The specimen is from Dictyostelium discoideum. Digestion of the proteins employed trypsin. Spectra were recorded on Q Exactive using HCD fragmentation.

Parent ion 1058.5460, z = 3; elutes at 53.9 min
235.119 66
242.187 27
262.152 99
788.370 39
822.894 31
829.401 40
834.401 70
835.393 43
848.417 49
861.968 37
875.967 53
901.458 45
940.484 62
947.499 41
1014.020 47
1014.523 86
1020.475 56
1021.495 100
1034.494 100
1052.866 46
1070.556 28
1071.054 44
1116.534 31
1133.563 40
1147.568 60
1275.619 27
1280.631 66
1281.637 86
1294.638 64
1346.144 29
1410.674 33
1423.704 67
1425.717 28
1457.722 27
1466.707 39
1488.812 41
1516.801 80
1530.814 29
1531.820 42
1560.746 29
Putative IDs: unknown